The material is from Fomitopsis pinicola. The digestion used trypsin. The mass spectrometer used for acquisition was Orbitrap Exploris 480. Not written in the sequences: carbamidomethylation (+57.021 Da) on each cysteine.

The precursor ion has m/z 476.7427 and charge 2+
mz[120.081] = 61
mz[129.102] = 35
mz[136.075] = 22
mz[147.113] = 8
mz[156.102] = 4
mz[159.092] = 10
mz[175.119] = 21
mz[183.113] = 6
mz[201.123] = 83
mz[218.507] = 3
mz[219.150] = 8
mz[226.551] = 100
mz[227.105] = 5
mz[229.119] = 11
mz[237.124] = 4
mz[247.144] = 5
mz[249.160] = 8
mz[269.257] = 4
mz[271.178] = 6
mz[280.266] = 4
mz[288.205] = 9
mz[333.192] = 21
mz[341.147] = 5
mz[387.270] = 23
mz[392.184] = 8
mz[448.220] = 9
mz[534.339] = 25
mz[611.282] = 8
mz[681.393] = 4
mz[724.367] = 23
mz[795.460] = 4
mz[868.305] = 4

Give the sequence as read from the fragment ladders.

The precursor ion (m/z 476.7427, charge 2+) has a neutral mass of 951.471 Da.

Start at 19.018 (water plus a proton) and follow the y series from the C-terminus:
y1 147.113: +128.095 = K
y2 333.192: +186.079 = W
y3 448.220: +115.028 = D
y4 611.282: +163.062 = Y
y5 724.367: +113.085 = L/I
Gap from the last y ion to MH+: 228.11 = a gap that may be D + L/I, or E + V, or M + P (this step gives no order)

Putting the steps together: [228.11 Da]LYDWK. This is not a full sequence. Read L as L or I.

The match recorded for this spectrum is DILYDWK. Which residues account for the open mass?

228.11: DI, 228.111 by calculation
Its calculated mass is 951.470 Da, and the precursor gives 951.471.

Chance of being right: 99%
Annotation: {"129.102": "y1-H2O", "136.075": "imm. Y", "147.113": "y1", "159.092": "imm. W", "201.123": "a2", "229.119": "b2", "333.192": "y2", "392.184": "internal LYD", "448.220": "y3", "611.282": "y4", "724.367": "y5"}